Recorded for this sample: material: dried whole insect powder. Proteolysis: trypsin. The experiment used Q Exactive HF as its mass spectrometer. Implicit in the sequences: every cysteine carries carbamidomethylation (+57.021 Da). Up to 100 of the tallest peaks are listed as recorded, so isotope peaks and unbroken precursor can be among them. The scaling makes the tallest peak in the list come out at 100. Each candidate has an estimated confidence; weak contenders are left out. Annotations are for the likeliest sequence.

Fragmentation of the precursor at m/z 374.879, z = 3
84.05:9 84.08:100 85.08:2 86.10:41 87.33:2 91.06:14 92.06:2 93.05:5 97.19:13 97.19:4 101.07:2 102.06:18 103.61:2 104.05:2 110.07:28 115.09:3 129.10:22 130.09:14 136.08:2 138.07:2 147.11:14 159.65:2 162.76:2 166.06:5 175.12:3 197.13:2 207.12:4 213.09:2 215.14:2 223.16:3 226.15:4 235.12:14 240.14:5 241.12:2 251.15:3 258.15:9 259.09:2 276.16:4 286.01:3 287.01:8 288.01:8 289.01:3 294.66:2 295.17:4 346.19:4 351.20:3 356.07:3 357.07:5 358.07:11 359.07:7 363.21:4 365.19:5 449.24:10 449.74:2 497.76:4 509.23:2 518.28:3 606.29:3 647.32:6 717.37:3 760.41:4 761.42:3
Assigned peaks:
y(1): 147.11
y(2): 276.16
y(4): 518.28
y(5): 647.32
y(6): 760.41
y(7)^2: 449.24
y(8)^2: 497.76
b(2): 226.15
b(3): 363.21
y(1)-18: 129.10
y(1)-17: 130.09
y(2)-18: 258.15
b(3)-17: 346.19
b(5)-17^2: 294.66
b(6)-17: 717.37
internal-HIEE: 509.23
internal-PHIEE: 606.29
E-18 immonium: 84.05
K-17 immonium: 84.08
L/I immonium: 86.10
E immonium: 102.06
H immonium: 110.07
K-17 immonium iso1: 85.08
y(7)^2 iso1: 449.74
ID: KPHIEELEK, confident, 99%
Chemical formula: C50H83N13O16 | Theoretical neutral mass: 1121.6081 Da | Cleavages seen: 7 of 8 | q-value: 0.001